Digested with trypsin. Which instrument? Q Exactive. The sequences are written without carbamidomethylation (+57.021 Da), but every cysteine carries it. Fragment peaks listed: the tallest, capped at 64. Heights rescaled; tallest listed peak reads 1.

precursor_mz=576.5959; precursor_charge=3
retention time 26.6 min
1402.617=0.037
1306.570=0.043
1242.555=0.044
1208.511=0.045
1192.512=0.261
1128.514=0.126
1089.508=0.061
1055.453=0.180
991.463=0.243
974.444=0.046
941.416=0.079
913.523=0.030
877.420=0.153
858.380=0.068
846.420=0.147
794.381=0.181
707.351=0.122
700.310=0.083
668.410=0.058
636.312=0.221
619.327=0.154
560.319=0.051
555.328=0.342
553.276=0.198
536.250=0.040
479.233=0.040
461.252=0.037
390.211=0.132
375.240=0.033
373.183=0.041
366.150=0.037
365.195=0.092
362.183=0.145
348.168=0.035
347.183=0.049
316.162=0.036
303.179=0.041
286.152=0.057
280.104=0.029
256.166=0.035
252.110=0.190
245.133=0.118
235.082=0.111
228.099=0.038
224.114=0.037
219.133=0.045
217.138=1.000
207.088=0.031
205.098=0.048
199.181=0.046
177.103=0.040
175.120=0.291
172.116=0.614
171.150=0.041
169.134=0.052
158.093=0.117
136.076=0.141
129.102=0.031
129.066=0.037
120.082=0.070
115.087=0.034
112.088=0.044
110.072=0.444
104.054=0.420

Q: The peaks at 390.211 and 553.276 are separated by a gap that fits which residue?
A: Spacing 163.065 -> tyrosine (Y), residue mass 163.063.

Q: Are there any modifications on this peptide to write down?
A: Affirmative: oxidation on M7 and oxidation on M10.

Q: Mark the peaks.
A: 175.120 y1 +R, 303.179 y2 +Q, 390.211 y3 +S, 553.276 y4 +Y, 700.310 y5 +M[+15.9949], 858.380 y7 +SA, 245.133 b2 +MI, 362.183 b6(2+), 158.093 y1-NH3, 286.152 y2-NH3, 373.183 y3-NH3, 536.250 y4-NH3, 636.312 y5-CH4SO, 707.351 y6-CH4SO, 794.381 y7-CH4SO, 941.416 y8-CH4SO, 1306.570 y11-CH4SO, 217.138 a2, 224.114 internal-NH-CO, 252.110 internal-NH, 365.195 internal-INH, 104.054 immonium M, 110.072 immonium H, 112.088 immonium R-NH3, 136.076 immonium Y

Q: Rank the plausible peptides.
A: MIINHNM[+15.9949]SAM[+15.9949]YSQR
Match probability: 99%